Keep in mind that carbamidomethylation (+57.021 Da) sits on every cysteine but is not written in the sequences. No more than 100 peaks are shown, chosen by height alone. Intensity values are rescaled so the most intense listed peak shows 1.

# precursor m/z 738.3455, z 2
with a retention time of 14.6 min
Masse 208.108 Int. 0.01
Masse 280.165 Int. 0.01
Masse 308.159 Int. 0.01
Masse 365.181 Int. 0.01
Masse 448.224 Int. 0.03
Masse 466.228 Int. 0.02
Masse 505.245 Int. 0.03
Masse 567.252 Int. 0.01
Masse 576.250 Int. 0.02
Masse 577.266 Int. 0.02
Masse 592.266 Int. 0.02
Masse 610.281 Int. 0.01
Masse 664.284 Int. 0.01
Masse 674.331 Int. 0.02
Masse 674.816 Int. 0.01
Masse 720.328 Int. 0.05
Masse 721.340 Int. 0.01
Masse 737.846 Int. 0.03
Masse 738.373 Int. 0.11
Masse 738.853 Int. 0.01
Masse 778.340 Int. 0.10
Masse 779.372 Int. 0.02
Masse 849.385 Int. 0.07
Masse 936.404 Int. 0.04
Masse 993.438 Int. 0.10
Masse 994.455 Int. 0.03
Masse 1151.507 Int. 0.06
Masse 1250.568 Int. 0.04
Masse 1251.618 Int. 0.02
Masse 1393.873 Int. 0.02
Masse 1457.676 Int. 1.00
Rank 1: QPVGTGSAGGSGSGGSGR
ID confidence: probable, 90%
Monoisotopic mass: 1474.6760 Da
Share of listed intensity explained: 28%
Cleavages seen: 7 of 17
Protein: LP18708p (nocte, Q9W2U7)
Residues: 1207-1224
Measured neutral mass: 1474.676 Da
Stretches of unproven order: Q1-P2, G4-T5, G9-S11, G12-R18
Peaks accounted for: b2-H2O = 208.108 | b3-NH3 = 308.159 | b4-NH3 = 365.181 | b5-NH3 = 466.228 | y15-H2O^2 = 567.252 | y15^2 = 576.250 | y7 = 577.266 | b7-NH3 = 610.281 | y10 = 778.340 | y11 = 849.385 | y12 = 936.404 | y13 = 993.438 | y15 = 1151.507 | y16 = 1250.568

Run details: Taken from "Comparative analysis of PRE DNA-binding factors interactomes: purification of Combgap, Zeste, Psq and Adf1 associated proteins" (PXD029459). This sample is of Drosophila melanogaster origin. Proteolytic enzyme: trypsin. The data come from Orbitrap Fusion Lumos.